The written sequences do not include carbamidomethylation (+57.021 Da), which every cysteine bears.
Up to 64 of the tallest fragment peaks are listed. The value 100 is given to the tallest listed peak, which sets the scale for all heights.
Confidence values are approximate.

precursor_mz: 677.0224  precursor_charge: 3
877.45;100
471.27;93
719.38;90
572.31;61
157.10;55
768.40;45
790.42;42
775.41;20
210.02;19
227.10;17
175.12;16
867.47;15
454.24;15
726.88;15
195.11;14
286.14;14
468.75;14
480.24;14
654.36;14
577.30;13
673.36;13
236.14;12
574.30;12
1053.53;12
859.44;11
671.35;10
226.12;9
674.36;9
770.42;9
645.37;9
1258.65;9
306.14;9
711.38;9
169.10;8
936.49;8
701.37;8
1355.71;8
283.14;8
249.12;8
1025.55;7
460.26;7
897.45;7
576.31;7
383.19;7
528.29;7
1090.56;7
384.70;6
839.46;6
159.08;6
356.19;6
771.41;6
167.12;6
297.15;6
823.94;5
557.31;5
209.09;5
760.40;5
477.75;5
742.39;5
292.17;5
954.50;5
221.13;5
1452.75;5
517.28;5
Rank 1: GVEPPPPPPAGGVSAFTPAQR
Estimated probability: 99%
PTMs: none
Calculated mass: 2028.0429 Da
Precursor error: +1.2 ppm
Intensity explained: 76%
Backbone bonds with an ion: 16 of 20
Protein match: Uncharacterized protein (LtaPh_2316300, A0A640KGG8)
Fragment annotation: 175.12 is y1, 471.27 is y4, 236.14 is y4²⁺, 572.31 is y5, 719.38 is y6, 790.42 is y7, 877.45 is y8, 517.28 is y10²⁺, 1090.56 is y11, 1258.65 is y13, 1355.71 is y14, 1452.75 is y15, 726.88 is y15²⁺, 775.41 is y16²⁺, 823.94 is y17²⁺, 157.10 is b2, 286.14 is b3, 383.19 is b4, 480.24 is b5, 577.30 is b6, 1053.53 is b12, 454.24 is y4-NH3, 701.37 is y6-H2O, 859.44 is y8-H2O, 1025.55 is a12, 671.35 is parent-NH3³⁺, 159.08 is internal SA, 167.12 is internal PP-CO, 169.10 is internal PA, 195.11 is internal PP, 209.09 is internal EP-H2O, 221.13 is internal FT-CO, 226.12 is internal PAG, 227.10 is internal EP, 249.12 is internal FT, 283.14 is internal PAGG, 292.17 is internal PPP, 297.15 is internal PAQ, 306.14 is internal SAF, 460.26 is internal PPPPA, 557.31 is internal PPPPPA

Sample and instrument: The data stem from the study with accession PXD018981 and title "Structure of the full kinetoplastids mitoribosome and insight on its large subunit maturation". The study covers Leishmania tarentolae and Trypanosoma cruzi cruzi. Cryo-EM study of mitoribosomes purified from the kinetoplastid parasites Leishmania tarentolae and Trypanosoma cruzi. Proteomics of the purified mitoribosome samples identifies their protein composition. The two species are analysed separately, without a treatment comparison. The proteins underwent trypsin digestion. Which instrument and fragmentation? Q Exactive and HCD.